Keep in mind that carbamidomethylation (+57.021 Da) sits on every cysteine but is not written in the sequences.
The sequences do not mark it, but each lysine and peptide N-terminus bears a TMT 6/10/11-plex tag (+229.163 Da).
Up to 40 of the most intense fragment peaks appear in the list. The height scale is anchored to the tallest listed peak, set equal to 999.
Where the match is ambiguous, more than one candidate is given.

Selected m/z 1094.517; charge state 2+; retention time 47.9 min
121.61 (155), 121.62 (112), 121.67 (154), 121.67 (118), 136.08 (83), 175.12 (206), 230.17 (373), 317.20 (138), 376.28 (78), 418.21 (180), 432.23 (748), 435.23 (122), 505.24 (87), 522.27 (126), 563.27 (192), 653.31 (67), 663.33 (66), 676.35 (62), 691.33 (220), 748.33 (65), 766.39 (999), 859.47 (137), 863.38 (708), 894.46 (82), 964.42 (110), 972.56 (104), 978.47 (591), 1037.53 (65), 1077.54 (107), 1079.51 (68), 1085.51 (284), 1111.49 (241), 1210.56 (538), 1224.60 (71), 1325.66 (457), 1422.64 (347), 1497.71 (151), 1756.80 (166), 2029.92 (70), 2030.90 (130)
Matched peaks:
m/z 175.12: y1
m/z 435.23: y3
m/z 522.27: y4
m/z 653.31: y5
m/z 766.39: y6
m/z 978.47: y8
m/z 1077.54: y9
m/z 1224.60: y10
m/z 1325.66: y11
m/z 663.33: y11^2+
m/z 1497.71: y13
m/z 1756.80: y15
m/z 317.20: b1
m/z 432.23: b2
m/z 563.27: b3
m/z 691.33: b4
m/z 863.38: b6
m/z 964.42: b7
m/z 1111.49: b8
m/z 1210.56: b9
m/z 1422.64: b11
m/z 418.21: y3-NH3
m/z 505.24: y4-NH3
m/z 1085.51: p-H2O^2+
m/z 136.08: imm. Y
m/z 230.17: whole tag
Interpretation: SDMQGDTFVPDLMSPYR (confidence 99%)
Formula: C92[13C]4H147N22[15N]O31S2
Calculated monoisotopic mass: 2187.0179 Da
Measured neutral mass: 2187.019 Da

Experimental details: Sample: Oceanidesulfovibrio marinus. Conditions of this sample: run type: fraction series; strain: CS1; material: cells. The digesting enzyme was trypsin. Instrument: Q Exactive Plus (fragmentation by HCD).